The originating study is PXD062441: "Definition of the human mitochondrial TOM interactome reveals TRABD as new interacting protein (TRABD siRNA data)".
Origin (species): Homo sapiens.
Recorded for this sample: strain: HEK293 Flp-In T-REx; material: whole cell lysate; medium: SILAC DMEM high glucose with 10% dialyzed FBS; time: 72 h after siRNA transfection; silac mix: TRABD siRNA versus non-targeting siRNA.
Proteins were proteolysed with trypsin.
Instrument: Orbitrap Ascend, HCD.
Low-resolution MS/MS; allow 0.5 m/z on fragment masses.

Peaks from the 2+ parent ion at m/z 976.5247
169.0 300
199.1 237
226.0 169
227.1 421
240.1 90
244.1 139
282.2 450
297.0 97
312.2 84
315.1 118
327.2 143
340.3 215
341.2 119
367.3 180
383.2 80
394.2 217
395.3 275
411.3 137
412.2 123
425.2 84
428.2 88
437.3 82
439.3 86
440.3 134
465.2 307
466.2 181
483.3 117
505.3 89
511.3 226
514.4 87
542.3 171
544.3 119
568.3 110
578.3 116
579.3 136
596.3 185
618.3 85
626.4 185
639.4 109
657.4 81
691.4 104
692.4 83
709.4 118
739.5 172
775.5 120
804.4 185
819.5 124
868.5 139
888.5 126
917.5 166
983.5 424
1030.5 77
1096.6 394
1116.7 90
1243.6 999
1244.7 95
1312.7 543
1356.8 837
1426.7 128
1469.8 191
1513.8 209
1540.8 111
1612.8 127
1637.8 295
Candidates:
#1 ENAPAIIFIDEIDAIATK(+8.01) (0.99)
Calculated mass: 1951.0394 Da
Error: -2.3 ppm
Protein: 26S proteasome regulatory subunit 6B (PSMC4, P43686)
Protein's organism: Homo sapiens
Observed mass: 1951.035 Da
Ions assigned:
226.0  b2-H2O
227.1  b2-NH3
244.1  b2
297.0  b3-H2O
315.1  b3
327.2  y3
394.2  b4-H2O
395.3  b4-NH3
440.3  y4
465.2  b5-H2O
483.3  b5
511.3  y5
568.3  a6
578.3  b6-H2O
579.3  b6-NH3
596.3  b6
626.4  y6
691.4  b7-H2O
709.4  b7
739.5  y7
819.5  y15++
868.5  y8
983.5  y9
1096.6  y10
1243.6  y11
1244.7  y11 isotope
1356.8  y12
1469.8  y13
1540.8  y14
1637.8  y15